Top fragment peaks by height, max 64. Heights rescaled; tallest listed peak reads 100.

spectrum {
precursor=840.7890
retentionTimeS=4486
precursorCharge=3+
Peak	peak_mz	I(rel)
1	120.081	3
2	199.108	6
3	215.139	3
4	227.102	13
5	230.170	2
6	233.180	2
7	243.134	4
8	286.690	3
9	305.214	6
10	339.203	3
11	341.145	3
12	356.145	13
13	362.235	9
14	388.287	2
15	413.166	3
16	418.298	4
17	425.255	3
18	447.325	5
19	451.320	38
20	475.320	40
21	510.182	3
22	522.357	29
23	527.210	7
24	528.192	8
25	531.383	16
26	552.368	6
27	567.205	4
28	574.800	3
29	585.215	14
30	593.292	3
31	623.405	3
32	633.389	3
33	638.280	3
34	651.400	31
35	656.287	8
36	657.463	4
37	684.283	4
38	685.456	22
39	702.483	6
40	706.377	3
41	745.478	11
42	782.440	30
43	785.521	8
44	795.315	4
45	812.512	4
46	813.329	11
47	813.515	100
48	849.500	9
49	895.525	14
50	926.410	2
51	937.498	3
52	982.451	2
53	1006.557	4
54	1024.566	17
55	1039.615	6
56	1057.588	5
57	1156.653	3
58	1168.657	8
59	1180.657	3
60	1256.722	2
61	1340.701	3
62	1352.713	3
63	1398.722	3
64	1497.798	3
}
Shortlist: {"[TMTpro]-GLPLQPEEGDGVELMEAK[TMTpro]": 0.99}
Elemental formula: C98[13C]14H184N22[15N]4O36S | Error: +0.5 ppm | Protein match: Neurofibromin (Nf1, Q04690) | Location: 1084-1101 | Order not fixed by the main ion series: P3-L4, P6-E7, G9-D10, G11-V12
Fragment matches:
| m/z | ion |
|---|---|
| 199.11 | PE-28 internal |
| 215.14 | EL-28 internal |
| 227.10 | PE internal |
| 243.13 | EL internal |
| 305.21 | whole tag |
| 339.20 | PLQ internal |
| 356.15 | PEE internal |
| 362.24 | b(1) |
| 413.17 | PEEG internal |
| 447.33 | a(2) |
| 451.32 | y(1) |
| 475.32 | b(2) |
| 522.36 | y(2) |
| 528.19 | PEEGD internal |
| 585.22 | PEEGDG internal |
| 633.39 | y(3)-18 |
| 651.40 | y(3) |
| 657.46 | a(4) |
| 685.46 | b(4) |
| 782.44 | y(4) |
| 785.52 | a(5) |
| 813.52 | b(5) |
| 895.53 | y(5) |
| 1006.56 | y(6)-18 |
| 1024.57 | y(6) |
| 1039.62 | b(7) |
| 1168.66 | b(8) |
| 1180.66 | y(8) |
| 1340.70 | b(10) |
| 1352.71 | y(10) |

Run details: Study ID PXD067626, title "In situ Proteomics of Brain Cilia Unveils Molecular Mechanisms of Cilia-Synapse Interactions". The sample under study is from Mus musculus. The sample: extract: streptavidin-enriched biotinylated proteins; fraction: fraction 4. The protein sample was treated with trypsin for digestion. Fragmentation | HCD.